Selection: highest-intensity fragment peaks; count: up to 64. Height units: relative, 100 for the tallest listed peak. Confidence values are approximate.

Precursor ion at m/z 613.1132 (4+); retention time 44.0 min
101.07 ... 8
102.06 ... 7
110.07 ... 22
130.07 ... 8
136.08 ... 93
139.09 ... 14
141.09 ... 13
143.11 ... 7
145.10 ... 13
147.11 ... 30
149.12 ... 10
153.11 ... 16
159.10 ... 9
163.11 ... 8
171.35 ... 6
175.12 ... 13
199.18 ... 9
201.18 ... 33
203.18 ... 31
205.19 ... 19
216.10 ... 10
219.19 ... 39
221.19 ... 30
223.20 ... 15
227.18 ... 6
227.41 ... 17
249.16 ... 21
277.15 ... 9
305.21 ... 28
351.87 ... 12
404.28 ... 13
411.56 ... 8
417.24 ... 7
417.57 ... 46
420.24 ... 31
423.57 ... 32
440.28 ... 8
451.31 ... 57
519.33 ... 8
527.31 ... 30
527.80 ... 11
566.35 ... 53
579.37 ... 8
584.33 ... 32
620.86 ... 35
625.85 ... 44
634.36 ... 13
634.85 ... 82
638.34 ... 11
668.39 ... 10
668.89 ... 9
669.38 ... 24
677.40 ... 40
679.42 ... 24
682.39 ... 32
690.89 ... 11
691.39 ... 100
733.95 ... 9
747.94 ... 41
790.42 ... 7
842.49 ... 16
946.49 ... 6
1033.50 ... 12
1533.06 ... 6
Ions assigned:
y1 +K[iTRAQ8plex]: 451.31
y2 +D: 566.35
y3 +L: 679.42
y4 +Y: 842.49
y12+++: 677.40
b1 +[iTRAQ8plex]-D: 420.24
b4++ +SNK[iTRAQ8plex]: 527.31
b5++ +N: 584.33
b6++ +T: 634.85
b7++ +L: 691.39
b8++ +I: 747.94
b6-H2O++: 625.85
b7-H2O++: 682.39
internal NT: 216.10
internal IY: 277.15
imm Y: 136.08
tag ion: 305.21
ID: [iTRAQ8plex]-DSNK[iTRAQ8plex]NTLIIYLDK[iTRAQ8plex]
P(correct): 0.99
Next best: none
Mods: an iTRAQ 8-plex tag on the N-terminus, an iTRAQ 8-plex tag on K4 and an iTRAQ 8-plex tag on K13; Order taken from the database: S2-K4

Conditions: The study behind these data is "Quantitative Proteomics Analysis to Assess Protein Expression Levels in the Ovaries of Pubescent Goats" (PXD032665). Origin (species): Capra hircus. Sample details: strain: Anhui white goat; material: ovary; itraq mix: prepubertal and pubertal ovaries. Cleaved with trypsin. MS/MS acquired on Q Exactive HF.